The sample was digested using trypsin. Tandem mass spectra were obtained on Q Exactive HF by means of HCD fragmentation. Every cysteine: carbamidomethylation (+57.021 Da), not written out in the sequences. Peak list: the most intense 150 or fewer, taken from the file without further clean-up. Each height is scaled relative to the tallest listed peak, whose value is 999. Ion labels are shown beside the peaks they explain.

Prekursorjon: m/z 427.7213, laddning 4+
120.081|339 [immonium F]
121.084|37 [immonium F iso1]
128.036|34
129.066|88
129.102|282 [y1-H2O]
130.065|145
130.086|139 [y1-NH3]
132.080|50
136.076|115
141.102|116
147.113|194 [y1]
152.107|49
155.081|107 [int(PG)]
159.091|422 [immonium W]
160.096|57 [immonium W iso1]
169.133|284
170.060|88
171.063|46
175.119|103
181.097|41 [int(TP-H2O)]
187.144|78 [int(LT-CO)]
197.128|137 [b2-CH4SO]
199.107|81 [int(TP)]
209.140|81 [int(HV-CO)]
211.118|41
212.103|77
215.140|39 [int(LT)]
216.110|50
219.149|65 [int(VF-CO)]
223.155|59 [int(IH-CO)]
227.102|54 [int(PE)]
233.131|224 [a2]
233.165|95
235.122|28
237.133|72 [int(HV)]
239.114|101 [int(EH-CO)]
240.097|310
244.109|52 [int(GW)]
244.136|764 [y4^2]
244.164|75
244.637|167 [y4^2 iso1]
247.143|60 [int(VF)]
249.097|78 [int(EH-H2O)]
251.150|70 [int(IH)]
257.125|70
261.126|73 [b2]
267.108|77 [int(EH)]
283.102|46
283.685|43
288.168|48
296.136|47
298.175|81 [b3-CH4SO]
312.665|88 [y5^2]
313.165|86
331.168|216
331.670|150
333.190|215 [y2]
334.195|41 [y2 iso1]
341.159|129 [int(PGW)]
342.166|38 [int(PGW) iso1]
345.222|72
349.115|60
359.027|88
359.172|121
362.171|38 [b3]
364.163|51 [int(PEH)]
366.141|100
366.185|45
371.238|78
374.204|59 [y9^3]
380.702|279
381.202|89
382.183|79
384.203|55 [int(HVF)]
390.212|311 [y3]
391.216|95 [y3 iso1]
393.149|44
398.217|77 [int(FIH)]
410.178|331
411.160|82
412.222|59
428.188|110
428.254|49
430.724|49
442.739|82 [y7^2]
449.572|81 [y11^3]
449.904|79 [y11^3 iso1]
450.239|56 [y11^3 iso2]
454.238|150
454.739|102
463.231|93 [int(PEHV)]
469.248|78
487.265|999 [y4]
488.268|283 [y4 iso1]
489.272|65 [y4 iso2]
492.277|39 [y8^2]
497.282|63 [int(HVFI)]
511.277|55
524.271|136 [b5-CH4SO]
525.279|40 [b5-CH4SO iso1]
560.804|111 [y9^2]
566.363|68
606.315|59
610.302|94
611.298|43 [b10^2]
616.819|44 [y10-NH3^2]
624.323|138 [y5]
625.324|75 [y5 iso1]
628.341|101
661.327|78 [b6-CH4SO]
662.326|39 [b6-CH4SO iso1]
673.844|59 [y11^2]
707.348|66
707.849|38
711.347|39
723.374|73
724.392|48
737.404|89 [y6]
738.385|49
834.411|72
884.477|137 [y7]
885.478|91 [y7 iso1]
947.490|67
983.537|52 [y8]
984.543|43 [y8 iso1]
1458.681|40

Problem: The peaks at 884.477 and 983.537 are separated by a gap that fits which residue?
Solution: Gap of 99.060 observed, consistent with residue mass 99.068 for valine (V).

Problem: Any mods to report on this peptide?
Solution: Yes. To report: oxidation on M1.

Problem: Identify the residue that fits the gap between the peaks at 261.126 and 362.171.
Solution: Difference 101.045, in line with threonine (T) (residue mass 101.048).

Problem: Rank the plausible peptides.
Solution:
1) M[+15.9949]LTPEHVFIHPGWK (secure, 99%)

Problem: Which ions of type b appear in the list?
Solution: b2, b3 and b10.